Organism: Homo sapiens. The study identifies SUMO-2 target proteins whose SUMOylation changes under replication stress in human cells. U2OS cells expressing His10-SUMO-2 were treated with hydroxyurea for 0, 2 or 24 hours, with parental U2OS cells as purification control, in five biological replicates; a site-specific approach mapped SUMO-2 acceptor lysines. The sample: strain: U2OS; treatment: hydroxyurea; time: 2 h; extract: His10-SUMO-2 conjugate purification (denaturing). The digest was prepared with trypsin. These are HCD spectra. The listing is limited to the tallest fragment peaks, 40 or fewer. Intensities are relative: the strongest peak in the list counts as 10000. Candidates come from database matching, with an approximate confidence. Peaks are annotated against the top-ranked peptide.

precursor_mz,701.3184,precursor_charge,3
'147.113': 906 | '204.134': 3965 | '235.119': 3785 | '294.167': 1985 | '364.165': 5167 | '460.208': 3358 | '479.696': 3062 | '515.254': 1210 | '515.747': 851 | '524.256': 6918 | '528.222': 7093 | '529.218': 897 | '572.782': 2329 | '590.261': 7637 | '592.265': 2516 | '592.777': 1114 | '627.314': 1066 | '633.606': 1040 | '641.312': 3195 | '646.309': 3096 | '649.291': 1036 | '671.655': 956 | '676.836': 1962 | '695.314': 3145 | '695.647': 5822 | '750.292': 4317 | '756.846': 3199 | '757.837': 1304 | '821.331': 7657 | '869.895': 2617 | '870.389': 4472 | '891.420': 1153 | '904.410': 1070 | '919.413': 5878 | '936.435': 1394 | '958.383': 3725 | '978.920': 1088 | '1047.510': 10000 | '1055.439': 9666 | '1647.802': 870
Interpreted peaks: 147.113 y1+ +K | 204.134 y2+ +G | 364.165 y3+ +C[Carbamidomethyl] | 590.261 y5+ +PE | 750.292 y6+ +C[Carbamidomethyl] | 821.331 y7+ +A | 958.383 y8+ +H | 479.696 y8++ | 1055.439 y9+ +P | 528.222 y9++ | 592.265 y10++ +K | 294.167 b2+ +HR | 646.309 b5+ +QSH | 919.413 b8+ +SGE | 460.208 b8++ | 1047.510 b9+ +K | 524.256 b9++ | 572.782 b10++ +P | 641.312 b11++ +H | 676.836 b12++ +A | 756.846 b13++ +C[Carbamidomethyl] | 869.895 b15++ +PE | 515.254 b9-H2O++ | 515.747 b9-NH3++ | 891.420 a8+ | 695.314 prec-H2O+++ | 695.647 prec-NH3+++ | 235.119 PH internal | 870.389 b15++ M+1
Interpretation: HRQSHSGEKPHAC[Carbamidomethyl]PEC[Carbamidomethyl]GK (99%)
Formula: C84H132N32O28S2; Matched intensity: 91%; Protein: Zinc finger protein 444 (ZNF444, Q8N0Y2); Residues: 197-214; Neutral mass: 2100.933 Da